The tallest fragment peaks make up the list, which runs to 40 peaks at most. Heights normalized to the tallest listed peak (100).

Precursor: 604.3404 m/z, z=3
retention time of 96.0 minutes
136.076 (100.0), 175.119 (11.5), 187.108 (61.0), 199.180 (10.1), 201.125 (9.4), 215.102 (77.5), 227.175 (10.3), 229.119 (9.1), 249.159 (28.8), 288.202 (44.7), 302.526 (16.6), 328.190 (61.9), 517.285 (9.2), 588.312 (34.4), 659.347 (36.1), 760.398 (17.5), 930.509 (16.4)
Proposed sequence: DVLIIGAGAAGLTAANDLR, good
Modified residues: none
Monoisotopic mass: 1809.9949 Da
Explained intensity: 72%
Bonds covered: 8 of 18
Measured neutral mass: 1809.999 Da
Peak assignments: 175.119 = y1+, 187.108 = a2+, 199.180 = int(LI-CO), 201.125 = int(DL-CO), 215.102 = b2+, 227.175 = int(LI), 229.119 = int(DL), 288.202 = y2+, 328.190 = b3+, 588.312 = y5+, 659.347 = y6+, 760.398 = y7+, 930.509 = y9+

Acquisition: Organism: Microbacterium sp. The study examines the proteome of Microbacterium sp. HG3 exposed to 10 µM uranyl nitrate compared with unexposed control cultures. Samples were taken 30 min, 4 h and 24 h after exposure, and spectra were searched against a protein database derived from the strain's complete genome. Sample details: strain: HG3. Proteins were cut into peptides with trypsin. Acquired on Q Exactive HF.